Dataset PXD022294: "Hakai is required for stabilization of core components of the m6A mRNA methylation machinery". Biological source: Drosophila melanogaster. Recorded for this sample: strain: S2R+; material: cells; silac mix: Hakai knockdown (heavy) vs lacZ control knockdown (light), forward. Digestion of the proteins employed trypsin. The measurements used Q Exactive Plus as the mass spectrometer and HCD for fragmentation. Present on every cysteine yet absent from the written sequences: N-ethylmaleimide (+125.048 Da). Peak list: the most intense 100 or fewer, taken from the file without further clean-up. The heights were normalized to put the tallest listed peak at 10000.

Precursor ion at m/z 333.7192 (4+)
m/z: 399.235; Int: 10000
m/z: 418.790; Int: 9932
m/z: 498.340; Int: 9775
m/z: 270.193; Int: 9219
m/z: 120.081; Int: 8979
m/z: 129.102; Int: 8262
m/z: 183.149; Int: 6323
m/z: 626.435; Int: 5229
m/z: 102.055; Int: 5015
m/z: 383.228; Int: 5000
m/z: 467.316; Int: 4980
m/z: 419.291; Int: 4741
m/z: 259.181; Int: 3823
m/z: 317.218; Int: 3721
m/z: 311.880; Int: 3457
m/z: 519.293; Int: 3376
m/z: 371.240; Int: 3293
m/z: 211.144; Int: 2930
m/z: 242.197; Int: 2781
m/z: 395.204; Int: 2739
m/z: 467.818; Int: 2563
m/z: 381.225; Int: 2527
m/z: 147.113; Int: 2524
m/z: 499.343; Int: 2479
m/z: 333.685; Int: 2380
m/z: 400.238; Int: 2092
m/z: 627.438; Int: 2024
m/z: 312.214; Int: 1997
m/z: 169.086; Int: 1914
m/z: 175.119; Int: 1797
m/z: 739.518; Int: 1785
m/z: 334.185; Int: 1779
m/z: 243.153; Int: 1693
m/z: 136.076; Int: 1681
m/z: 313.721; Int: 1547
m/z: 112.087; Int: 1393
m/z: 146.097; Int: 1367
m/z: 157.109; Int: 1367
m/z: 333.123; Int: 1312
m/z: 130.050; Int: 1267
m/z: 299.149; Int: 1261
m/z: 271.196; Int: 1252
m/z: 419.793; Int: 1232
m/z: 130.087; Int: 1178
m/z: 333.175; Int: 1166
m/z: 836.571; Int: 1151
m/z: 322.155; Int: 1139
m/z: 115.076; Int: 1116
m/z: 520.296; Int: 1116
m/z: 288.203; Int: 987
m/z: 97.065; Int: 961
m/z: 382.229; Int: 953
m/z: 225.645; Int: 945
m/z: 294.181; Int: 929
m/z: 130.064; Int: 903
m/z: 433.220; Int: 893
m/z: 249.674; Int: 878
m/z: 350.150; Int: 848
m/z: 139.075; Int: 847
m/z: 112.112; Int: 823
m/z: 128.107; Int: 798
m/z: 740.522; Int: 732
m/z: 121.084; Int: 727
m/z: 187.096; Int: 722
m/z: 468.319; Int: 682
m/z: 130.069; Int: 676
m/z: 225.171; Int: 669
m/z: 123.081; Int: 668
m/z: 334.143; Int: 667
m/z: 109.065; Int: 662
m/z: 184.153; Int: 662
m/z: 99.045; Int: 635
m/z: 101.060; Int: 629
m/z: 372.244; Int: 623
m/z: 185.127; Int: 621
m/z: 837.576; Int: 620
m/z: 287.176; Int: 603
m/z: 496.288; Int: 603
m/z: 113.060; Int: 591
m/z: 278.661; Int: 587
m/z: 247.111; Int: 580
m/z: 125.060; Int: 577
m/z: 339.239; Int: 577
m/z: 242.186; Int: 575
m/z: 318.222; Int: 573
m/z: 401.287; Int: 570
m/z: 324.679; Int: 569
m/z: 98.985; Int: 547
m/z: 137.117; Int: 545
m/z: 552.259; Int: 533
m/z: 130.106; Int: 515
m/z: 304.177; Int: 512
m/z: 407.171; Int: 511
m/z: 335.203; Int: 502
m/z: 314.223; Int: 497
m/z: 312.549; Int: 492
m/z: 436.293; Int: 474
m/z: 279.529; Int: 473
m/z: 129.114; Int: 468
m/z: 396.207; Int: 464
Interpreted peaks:
y1 +R: 175.119
y2 +L: 288.203
y3 +L: 401.287
y4 +P: 498.340
y4 2+: 249.674
y5 +K: 626.435
y5 2+: 313.721
y6 +I: 739.518
y7 +P: 836.571
y7 2+: 418.790
y7 3+: 279.529
y8 2+ +P: 467.316
y8 3+: 311.880
b2 +RL: 270.193
b3 +E: 399.235
b4 +P: 496.288
y1-H2O: 157.109
b3-H2O: 381.225
a1: 129.114
a2: 242.197
a3: 371.240
int(PI-CO): 183.149
int(PI): 211.144
int(IK): 242.186
int(PIK): 339.239
int(PPIK): 436.293
imm E: 102.055
imm R-NH3: 112.087
int(PI-CO) isotope: 184.153
b2 isotope: 271.196
y8 3+ isotope: 312.214
y8 3+ 2nd isotope: 312.549
y5 2+ isotope: 314.223
a3 isotope: 372.244
b3-H2O isotope: 382.229
b3 isotope: 400.238
y7 2+ isotope: 419.291
y7 2+ 2nd isotope: 419.793
y8 2+ isotope: 467.818
y8 2+ 2nd isotope: 468.319
y4 isotope: 499.343
y5 isotope: 627.438
y6 isotope: 740.522
y7 isotope: 837.576
Proposed peptide: RLEPPIKPLLR
Match probability: 0.99
Mods: none; Error: +2.1 ppm; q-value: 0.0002; Protein match: Ribosomal protein S6 kinase (S6k, P91656); Residues: 350-360; Protein's organism: Drosophila melanogaster; Order not shown by the fragments: R1-L2